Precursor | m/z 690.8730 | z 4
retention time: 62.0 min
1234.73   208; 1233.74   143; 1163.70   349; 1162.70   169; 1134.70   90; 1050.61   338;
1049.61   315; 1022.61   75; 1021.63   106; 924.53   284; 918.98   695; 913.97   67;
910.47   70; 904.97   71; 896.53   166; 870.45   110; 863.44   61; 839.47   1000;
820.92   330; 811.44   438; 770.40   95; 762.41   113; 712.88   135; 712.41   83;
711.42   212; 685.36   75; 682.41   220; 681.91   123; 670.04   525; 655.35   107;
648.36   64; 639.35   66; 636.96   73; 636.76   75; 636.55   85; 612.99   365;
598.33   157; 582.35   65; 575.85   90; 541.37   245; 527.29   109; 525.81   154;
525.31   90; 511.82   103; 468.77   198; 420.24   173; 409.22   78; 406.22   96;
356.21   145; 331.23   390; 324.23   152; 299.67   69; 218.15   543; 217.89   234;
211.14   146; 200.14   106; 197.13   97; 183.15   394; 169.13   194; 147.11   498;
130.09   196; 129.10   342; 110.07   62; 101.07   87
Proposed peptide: QRELQVGIPVTDEAGQRLGHSVTAAK (prob. 90%)
Formula: C117H198N38O39; Explained intensity: 38%; Bond coverage: 10 of 25; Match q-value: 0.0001; Source protein: Sideroflexin-3 (Sfxn3, Q91V61); Measured neutral mass: 2759.463 Da
Fragment annotation:
y1 147.11
y2 218.15
y13 2+ 648.36
y14 2+ 712.88
y16 2+ 820.92
y17 2+ 870.45
y18 2+ 918.98
y18 3+ 612.99
b4 527.29
b5 655.35
b7 811.44
b7 2+ 406.22
b8 924.53
y1-H2O 129.10
y1-NH3 130.09
y2-H2O 200.14
y13-H2O 2+ 639.35
y18-NH3 2+ 910.47
a1 101.07
a8 896.53
imm. H 110.07
Apparently also in the isolation window: RLQEALQPILAK, charge 2, m/z 690.42; its peaks: y3 331.23, y5 541.37, b5 598.33, b6 711.42, b7 839.47, b9 1049.61, b10 1162.70, b11 1233.74

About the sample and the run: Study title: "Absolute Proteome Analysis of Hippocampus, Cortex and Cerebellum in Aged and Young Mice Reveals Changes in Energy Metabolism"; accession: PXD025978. The sample was obtained from Mus musculus. The digesting enzyme was trypsin. Acquired on Q Exactive HF with HCD.